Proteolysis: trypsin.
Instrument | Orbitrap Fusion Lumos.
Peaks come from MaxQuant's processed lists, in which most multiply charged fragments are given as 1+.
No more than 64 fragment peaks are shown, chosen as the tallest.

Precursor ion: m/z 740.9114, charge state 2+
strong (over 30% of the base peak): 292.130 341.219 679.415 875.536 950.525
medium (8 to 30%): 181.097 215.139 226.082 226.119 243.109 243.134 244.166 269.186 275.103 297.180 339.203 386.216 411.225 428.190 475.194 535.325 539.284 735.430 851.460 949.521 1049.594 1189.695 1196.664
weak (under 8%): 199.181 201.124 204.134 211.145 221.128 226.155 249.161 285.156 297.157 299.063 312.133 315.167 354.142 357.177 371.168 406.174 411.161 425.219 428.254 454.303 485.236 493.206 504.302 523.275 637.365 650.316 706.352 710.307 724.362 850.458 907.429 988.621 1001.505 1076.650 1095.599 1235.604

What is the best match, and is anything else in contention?
YQNSLPVPQLPPK
Assignment confidence: 99%

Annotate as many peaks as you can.
mz,ion
244.166,y2
341.219,y3
454.303,y4
679.415,y6
875.536,y8
988.621,y9
1189.695,y11
292.130,b2
406.174,b3
493.206,b4
226.155,y2-18
275.103,b2-17
475.194,b4-18
201.124,internal SL
211.145,internal LP
226.119,internal PQ
243.109,internal QN
297.157,internal NSL-18
315.167,internal NSL
339.203,internal PQL
535.325,internal PVPQL

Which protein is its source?
RNA polymerase II-associated protein 1 (PAF1, P38351), residues 13 to 25.